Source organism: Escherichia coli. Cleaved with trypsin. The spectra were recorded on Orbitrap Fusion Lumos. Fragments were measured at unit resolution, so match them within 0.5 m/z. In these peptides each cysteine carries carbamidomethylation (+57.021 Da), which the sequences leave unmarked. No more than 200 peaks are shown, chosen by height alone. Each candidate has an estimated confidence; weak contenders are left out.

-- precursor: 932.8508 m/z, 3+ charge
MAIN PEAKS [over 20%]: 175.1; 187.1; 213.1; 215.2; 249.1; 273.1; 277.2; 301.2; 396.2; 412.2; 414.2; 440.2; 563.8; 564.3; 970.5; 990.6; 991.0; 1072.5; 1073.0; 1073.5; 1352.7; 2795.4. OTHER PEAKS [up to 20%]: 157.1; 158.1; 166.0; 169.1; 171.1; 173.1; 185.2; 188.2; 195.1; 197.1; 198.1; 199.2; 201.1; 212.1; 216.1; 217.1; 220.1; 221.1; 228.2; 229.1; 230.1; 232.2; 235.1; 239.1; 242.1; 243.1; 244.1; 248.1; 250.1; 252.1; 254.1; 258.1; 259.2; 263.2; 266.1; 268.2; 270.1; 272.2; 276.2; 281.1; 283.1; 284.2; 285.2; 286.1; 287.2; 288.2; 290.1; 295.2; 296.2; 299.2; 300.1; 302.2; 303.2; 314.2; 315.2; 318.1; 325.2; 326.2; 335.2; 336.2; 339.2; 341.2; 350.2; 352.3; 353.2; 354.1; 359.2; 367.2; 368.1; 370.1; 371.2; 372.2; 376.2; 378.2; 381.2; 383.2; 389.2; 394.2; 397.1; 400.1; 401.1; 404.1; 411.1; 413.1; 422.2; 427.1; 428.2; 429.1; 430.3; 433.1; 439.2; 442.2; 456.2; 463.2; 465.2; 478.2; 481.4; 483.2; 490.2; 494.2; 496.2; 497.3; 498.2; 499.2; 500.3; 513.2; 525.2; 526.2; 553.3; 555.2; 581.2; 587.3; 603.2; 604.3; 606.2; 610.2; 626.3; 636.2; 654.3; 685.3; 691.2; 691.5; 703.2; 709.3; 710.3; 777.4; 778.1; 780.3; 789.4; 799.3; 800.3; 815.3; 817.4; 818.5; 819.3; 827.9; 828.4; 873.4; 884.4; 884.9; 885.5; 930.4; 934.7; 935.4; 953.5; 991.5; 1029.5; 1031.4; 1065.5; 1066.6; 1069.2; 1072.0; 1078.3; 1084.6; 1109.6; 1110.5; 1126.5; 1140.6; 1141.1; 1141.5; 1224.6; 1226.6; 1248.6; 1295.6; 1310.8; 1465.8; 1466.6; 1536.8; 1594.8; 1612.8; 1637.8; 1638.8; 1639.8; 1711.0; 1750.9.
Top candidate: TLSSQHYLVITALGADRPGIVNTITR, 99%
Modified residues: none
Elemental formula: C123H206N36O38
Precursor mass error: +0.4 ppm
Cleavages seen: 14 of 25
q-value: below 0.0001
Protein's organism: Escherichia coli
Neutral mass: 2795.531 Da
Order taken from the database: T1-L2, S3-Q5, T11-D16, G19-I20, V21-N22, T23-I24
Explained peaks:
175.1	y1 +R
276.2	y2 +T
490.2	y4 +TI
703.2	y6 +VN
352.3	y6 2+
873.4	y8 +GI
970.5	y9 +P
1126.5	y10 +R
563.8	y10 2+
828.4	y16 2+
884.4	y17 2+ +I
990.6	y19 2+ +LV
1072.5	y20 2+ +Y
1140.6	y21 2+ +H
215.2	b2 +TL
654.3	b6
817.4	b7 +Y
930.4	b8 +L
1029.5	b9 +V
157.1	y1-H2O
158.1	y1-NH3
587.3	y5-NH3
1109.6	y10-NH3
1224.6	y11-NH3
1295.6	y12-NH3
1352.7	y13-NH3
1465.8	y14-NH3
197.1	b2-H2O
284.2	b3-H2O
499.2	b5-H2O
1226.6	b11-NH3
187.1	a2
626.3	a6
789.4	a7
259.2	y2-NH3 or b5 2+
371.2	b4-H2O or y3-H2O
389.2	y3 or b4
685.3	y13 2+ or y6-H2O
953.5	y9-NH3 or b18-H2O 2+
818.5	b7 M+1